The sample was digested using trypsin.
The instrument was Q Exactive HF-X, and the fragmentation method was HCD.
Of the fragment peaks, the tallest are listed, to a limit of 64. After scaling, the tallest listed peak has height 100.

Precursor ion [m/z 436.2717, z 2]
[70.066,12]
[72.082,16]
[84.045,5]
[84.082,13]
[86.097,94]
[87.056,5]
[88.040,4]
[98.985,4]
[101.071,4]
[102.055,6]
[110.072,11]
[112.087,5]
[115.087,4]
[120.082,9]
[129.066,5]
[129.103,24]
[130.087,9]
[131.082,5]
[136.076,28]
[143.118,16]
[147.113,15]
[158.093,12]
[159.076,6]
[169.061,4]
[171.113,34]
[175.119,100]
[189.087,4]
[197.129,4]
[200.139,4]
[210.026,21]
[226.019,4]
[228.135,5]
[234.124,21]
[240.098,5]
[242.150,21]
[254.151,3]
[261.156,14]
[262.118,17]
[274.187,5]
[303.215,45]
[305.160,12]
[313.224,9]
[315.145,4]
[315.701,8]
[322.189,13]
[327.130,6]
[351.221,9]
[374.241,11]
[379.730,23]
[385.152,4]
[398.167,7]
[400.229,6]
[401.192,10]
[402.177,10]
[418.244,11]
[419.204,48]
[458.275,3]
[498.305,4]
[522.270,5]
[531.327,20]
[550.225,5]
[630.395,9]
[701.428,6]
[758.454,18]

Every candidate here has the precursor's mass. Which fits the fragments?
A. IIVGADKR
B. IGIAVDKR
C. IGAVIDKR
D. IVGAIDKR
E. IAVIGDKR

C (IGAVIDKR). Matched b and y fragment ions: 5 for A, 8 for B, 12 for C, 6 for D and 5 for E.

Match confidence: 99%
What each peak is:
m/z 175.119: y1
m/z 86.097: immonium L/I
m/z 303.215: y2
m/z 171.113: b2
m/z 379.730: y7++
m/z 242.150: b3
m/z 531.327: y4
m/z 758.454: y7
m/z 72.082: immonium V
m/z 143.118: a2
m/z 84.082: immonium K-NH3
m/z 158.093: y1-NH3
m/z 418.244: y3
m/z 351.221: y6++
m/z 630.395: y5
m/z 315.701: y5++
m/z 400.229: y3-H2O
m/z 701.428: y6
m/z 129.066: int GA
m/z 228.135: int GAV
m/z 112.087: immonium R-NH3
m/z 101.071: int GA-CO
m/z 88.040: immonium D